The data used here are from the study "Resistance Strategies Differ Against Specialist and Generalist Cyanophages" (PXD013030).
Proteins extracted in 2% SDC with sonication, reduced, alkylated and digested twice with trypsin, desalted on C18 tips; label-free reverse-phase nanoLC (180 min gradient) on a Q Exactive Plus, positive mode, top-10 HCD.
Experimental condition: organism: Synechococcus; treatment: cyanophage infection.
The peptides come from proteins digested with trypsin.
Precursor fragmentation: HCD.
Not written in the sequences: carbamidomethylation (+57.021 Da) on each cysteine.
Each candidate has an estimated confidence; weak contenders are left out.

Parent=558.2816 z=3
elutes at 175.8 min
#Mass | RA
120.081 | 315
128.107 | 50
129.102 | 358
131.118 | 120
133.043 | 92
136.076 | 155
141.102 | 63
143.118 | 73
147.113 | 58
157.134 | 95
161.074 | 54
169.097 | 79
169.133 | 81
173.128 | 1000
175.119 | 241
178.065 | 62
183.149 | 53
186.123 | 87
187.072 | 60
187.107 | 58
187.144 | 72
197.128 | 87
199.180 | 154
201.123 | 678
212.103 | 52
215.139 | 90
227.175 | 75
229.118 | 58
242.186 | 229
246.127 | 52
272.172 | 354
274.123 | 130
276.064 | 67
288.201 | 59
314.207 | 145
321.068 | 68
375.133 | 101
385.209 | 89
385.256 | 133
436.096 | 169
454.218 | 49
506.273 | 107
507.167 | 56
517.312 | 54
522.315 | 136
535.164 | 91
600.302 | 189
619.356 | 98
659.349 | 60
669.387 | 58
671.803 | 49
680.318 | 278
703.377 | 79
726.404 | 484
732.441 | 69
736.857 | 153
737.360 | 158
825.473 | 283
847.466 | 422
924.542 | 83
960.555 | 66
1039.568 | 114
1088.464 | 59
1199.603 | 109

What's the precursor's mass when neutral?
In daltons, 1671.823, from (m/z − 1.00728) × 3.

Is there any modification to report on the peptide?
No, there is none to report.

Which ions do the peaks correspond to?
y1+ 175.12 | y2+ 272.17 | y3+ 385.26 | y4+ 522.32 | y5+ 669.39 | y6+ 726.40 | y7+ 825.47 | y8+ 924.54 | y9+ 1039.57 | y10+ 1199.60 | y10++ 600.30 | y11++ 680.32 | y12++ 736.86 | b2+ 201.12 | b3+ 314.21 | y11-NH3++ 671.80 | a2+ 173.13 | int(LL-CO) 199.18 | int(LL) 227.18 | int(LC-CO) 246.13 | int(LC) 274.12 | int(CD) 276.06 | int(CC) 321.07 | int(CDV) 375.13 | int(CCD) 436.10 | int(CCDV) 535.16 | immonium F 120.08 | immonium C(cam) 133.04 | y12++ isotope 737.36

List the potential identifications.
{"SLLCCDVVGFHIPR": 0.99}

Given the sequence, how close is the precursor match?
m/z (calc) = 558.2814; error = +0.3 ppm.

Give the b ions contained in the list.
b2 and b3.